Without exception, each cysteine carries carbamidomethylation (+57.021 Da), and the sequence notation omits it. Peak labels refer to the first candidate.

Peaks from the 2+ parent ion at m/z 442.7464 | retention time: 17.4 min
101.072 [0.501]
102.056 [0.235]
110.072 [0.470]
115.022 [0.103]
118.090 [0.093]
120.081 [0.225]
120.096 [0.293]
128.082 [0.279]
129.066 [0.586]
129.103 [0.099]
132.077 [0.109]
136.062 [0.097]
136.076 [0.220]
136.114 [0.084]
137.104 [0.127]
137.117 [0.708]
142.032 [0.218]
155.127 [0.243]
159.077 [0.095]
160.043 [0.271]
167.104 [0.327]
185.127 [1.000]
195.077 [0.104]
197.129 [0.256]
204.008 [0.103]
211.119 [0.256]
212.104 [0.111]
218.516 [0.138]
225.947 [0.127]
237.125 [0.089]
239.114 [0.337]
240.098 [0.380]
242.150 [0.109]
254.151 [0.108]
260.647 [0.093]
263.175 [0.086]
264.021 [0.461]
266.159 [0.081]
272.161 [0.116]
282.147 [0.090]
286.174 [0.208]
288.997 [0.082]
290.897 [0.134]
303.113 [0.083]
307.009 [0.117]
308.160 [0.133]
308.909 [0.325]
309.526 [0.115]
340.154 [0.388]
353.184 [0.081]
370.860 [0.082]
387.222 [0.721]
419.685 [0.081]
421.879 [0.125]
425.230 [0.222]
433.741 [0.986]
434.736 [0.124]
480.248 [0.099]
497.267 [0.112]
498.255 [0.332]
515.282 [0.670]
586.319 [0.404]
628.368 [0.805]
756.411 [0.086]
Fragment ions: [(185.127, "y1"), (286.174, "y2"), (387.222, "y3"), (515.282, "y4"), (628.368, "y5"), (756.411, "y6"), (497.267, "y4-H2O"), (498.255, "y4-NH3"), (239.114, "b2-H2O"), (240.098, "b2-NH3"), (353.184, "b3-NH3"), (480.248, "b4-H2O"), (101.072, "a1"), (433.741, "prec-H2O++")]
Assignment: QQLQTTR(+10), high
Modifications: a heavy SILAC label on R7
Chemical formula: C29[13C]6H63N9[15N]4O13
Theoretical neutral mass: 883.4751 Da
Matched intensity: 40%
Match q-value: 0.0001
Protein match: Pre-mRNA-processing factor 19 (PRPF19, Q9UMS4)
Location: 94-100
Measured neutral mass: 883.478 Da

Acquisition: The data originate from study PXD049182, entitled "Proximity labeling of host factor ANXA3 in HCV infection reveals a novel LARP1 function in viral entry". Conditions of this sample: organism: Homo sapiens; hepatitis C virus; strain: Huh7.5; material: cell lysate streptavidin pull-down; extract: biotinylated proteins, streptavidin enrichment, in-gel trypsin digest. Protease used: trypsin. MS instrument: Q Exactive | fragmentation: HCD.